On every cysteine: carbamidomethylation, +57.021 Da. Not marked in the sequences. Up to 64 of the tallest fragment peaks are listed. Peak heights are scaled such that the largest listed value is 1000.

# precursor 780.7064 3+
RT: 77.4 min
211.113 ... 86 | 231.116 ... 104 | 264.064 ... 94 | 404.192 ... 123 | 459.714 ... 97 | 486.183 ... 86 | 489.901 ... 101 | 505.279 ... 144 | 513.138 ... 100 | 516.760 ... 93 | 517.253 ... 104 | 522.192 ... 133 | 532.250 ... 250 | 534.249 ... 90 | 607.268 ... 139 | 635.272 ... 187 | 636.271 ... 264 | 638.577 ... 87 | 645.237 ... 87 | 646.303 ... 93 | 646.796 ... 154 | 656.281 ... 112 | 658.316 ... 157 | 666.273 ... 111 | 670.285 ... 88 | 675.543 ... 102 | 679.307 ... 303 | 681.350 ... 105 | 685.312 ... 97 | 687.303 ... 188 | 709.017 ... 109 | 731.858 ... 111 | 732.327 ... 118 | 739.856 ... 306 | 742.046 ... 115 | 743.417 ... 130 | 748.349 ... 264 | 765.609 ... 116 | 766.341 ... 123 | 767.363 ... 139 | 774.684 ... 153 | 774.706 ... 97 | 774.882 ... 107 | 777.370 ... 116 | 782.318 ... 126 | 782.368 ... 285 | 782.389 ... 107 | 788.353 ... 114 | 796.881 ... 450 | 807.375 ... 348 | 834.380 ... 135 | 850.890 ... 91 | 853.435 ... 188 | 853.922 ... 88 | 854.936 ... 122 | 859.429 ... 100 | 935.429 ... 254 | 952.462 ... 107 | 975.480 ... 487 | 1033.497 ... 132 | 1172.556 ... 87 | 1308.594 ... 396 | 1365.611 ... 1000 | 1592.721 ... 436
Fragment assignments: y4 = 532.25 | y5 +F = 679.31 | y6 +Q = 807.38 | y6++ = 404.19 | y7 +Q = 935.43 | y10 +PFE = 1308.59 | y11 +G = 1365.61 | y12++ +L = 739.86 | y13 +N = 1592.72 | y13++ = 796.88 | y14++ +L = 853.44 | b4 = 522.19 | b5 +I = 635.27 | b6 +L = 748.35 | b8 +NL = 975.48 | y7-NH3++ = 459.71 | y13-NH3++ = 788.35 | precursor-H2O+++ = 774.71
Potential peptides: {"YDDQILNLGPFEQQFNENR": 0.99}
Mods: none
Calculated mass: 2339.0818 Da
Share of listed intensity explained: 50%
Cleavages seen: 10 of 18
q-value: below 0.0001
Neutral mass: 2339.097 Da
Order not shown by the fragments: Y1-Q4, P10-E12, N16-R19

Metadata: Species sampled: Flavobacterium johnsoniae. Sample conditions: medium: CYE medium. Proteolysis was carried out with trypsin. Spectra from timsTOF Pro.